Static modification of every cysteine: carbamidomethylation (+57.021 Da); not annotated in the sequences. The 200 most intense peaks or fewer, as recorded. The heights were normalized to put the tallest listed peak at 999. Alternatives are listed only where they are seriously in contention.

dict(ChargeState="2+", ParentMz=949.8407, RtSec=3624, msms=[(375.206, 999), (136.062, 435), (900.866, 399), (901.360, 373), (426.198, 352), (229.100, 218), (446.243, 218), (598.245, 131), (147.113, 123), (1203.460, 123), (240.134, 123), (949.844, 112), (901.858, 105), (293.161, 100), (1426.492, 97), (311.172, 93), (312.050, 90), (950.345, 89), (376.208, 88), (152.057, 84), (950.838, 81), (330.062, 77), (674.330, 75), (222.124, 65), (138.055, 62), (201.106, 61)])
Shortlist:
  (pyro)-QKADGDDS(ph)DDDNNAPMK 99%
Modifications: cyclisation to pyroglutamate on the N-terminus and phosphorylation on S8 | Mass error: -0.3 ppm | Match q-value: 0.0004 | Observed mass: 1897.667 Da | Stretches of unproven order: Q1-K2, G5-D6, D7-D11, P15-M16
Peaks accounted for:
  147.113 y1
  375.206 y3
  446.243 y4
  674.330 y6
  240.134 b2
  311.172 b3
  426.198 b4
  598.245 b6
  1203.460 y11-H3PO4
  222.124 b2-H2O
  293.161 b3-H2O
  1426.492 b14-H3PO4
  949.844 precursor^2
  201.106 int PM-CO
  229.100 int PM
  376.208 y3 isotope
  950.345 precursor^2 isotope

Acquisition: Sample origin: Caenorhabditis elegans. Sample details: material: whole animals, neuronal proteins labelled by TurboID; genotype: pkc-1(nj3) loss of function; pan-neuronal TurboID; time: young adult; extract: streptavidin-enriched proteins, phosphopeptides. Protein digestion was performed with trypsin. How were the spectra acquired? On Q Exactive HF, using HCD.